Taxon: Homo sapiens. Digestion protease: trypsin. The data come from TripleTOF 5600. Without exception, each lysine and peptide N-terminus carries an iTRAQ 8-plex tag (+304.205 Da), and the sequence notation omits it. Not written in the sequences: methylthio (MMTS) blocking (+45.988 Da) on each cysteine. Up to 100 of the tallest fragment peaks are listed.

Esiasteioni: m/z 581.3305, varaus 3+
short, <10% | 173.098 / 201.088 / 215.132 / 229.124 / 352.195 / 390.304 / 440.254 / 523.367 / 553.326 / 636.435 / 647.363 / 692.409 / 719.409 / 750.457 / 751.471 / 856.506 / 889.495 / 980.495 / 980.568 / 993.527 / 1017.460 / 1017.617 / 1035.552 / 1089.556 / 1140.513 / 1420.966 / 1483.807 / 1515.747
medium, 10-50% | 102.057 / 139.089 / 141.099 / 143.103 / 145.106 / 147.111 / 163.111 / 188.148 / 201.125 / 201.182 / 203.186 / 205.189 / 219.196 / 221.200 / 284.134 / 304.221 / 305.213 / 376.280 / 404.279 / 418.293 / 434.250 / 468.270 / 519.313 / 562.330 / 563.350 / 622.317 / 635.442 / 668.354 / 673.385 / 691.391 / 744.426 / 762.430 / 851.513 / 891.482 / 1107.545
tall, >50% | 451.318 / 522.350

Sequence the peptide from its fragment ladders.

The 3+ precursor ion, m/z 581.3305, has neutral mass 1740.970 Da.

y ions, from the C-terminus, starting at water plus a proton (19.018):
y1 451.318: +432.300 = K(+304.21)
y2 522.350: +71.032 = A
y3 635.442: +113.092 = L/I
y4 750.457: +115.015 = D
y5 851.513: +101.056 = T
y6 980.568: +129.055 = E
From the final y ion to the whole peptide (MH+): 761.41 = an open gap

The b series is read from the N-terminus and starts from a proton (1.007):
b1 404.279: +403.272 = V with the terminal +304.21
b2 519.313: +115.034 = D
b4 691.391: +172.078 = possibly A + T (order not shown)
b5 762.430: +71.039 = A
b6 891.482: +129.052 = E
b8 1107.545: +216.063 = possibly D + T, or E + S (order not shown)
Step from the last b ion to MH+ less water: 616.42 = an open gap

Sequence with mass gaps: VD[172.078 Da]AETDLAK. L = Leu or Ile.

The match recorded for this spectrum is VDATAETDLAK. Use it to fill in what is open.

- AT: calculated 172.085, observed 172.078
The whole peptide comes to 1740.972 Da, against 1740.970 measured.

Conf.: 0.99
Fragment ions: 451.318 -> y1, 522.350 -> y2, 691.391 -> b4, 305.213 -> whole tag, 673.385 -> b4-H2O, 762.430 -> b5, 404.279 -> b1, 519.313 -> b2, 1107.545 -> b8, 891.482 -> b6, 635.442 -> y3, 376.280 -> a1, 744.426 -> b5-H2O, 851.513 -> y5, 201.088 -> int AE, 750.457 -> y4, 1089.556 -> b8-H2O, 980.568 -> y6